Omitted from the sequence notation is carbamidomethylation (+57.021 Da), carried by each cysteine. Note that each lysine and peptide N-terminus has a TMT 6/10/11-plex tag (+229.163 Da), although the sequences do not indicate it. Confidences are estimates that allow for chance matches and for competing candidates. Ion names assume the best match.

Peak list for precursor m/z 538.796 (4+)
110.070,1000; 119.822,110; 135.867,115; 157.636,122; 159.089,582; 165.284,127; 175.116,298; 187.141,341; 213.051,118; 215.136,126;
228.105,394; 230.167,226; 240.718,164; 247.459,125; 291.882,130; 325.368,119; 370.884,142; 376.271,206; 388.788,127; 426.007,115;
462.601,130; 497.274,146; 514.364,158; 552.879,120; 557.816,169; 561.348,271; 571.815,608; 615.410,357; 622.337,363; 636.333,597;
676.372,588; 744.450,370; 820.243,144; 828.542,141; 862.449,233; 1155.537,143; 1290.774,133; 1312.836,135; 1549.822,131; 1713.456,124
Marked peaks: 110.070 (Imm-H), 175.116 (y1), 230.167 (intact tag), 514.364 (y4), 571.815 (b8 2+), 615.410 (y5), 636.333 (b9 2+), 744.450 (y6)
Rank 1: TLREQGVEEHETLLLR
Est. probability: 0.90
Close rivals: n/a
PTMs: only the fixed ones
Molecular formula: C90[13C]4H159N26[15N]O30
Calculated monoisotopic mass: 2151.1851 Da
Intensity explained: 37%
Cleavages seen: 6 of 15
Order taken from the database: T1-E8

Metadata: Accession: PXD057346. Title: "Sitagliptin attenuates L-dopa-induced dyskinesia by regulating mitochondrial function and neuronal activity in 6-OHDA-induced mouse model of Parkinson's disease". The sample originates from Mus musculus. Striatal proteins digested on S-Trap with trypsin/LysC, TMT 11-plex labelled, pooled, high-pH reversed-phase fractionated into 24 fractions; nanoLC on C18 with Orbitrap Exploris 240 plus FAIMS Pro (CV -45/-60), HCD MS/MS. Sample details: run type: fraction series; material: striatum; mixed conditions: vehicle + L-dopa and sitagliptin + L-dopa; fraction: fraction 09. Proteolysis was carried out with trypsin. MS instrument: Orbitrap Exploris 240 | fragmentation: HCD.